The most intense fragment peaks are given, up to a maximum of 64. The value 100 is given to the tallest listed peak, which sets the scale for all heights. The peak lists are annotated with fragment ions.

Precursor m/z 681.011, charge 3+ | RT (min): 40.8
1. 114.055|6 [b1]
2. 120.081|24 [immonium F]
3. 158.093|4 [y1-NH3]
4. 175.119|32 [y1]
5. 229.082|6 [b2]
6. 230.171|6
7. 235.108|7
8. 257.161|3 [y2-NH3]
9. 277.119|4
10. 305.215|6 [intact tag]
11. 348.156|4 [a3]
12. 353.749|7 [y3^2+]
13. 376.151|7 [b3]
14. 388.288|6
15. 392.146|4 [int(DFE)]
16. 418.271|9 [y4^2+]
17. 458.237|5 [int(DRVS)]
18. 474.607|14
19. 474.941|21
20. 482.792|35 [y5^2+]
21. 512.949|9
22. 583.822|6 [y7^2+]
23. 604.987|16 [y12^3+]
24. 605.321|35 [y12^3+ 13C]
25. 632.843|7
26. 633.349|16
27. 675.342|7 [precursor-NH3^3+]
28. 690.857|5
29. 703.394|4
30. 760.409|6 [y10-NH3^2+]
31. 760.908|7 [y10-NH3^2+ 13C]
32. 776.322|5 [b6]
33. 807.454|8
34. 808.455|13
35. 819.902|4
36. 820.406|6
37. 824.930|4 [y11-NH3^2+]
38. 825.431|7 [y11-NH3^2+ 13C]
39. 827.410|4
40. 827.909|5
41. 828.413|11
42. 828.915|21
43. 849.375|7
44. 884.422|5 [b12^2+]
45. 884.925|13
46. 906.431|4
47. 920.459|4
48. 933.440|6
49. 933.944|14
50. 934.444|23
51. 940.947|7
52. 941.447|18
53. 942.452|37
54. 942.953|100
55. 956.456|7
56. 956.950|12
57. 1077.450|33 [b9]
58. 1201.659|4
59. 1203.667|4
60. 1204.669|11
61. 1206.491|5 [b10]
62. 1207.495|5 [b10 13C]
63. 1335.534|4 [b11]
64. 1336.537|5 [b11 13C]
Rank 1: [Acetyl]-ADFEDRVSDEEK[TMTpro]VR
Reliability: 99%
Other candidates: none close
PTMs: acetylation on the N-terminus and a TMTpro tag on K12
Elemental formula: C80[13C]7H138N22[15N]2O32
Intensity explained: 41%
Bond coverage: 10 of 13
Protein's organism: Mus musculus

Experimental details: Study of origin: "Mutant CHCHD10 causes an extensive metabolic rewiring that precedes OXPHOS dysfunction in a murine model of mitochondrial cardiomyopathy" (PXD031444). Sample: Mus musculus. The sample: material: heart. Proteins were subjected to digestion with trypsin. Instrument and fragmentation method: Orbitrap Fusion Lumos, HCD.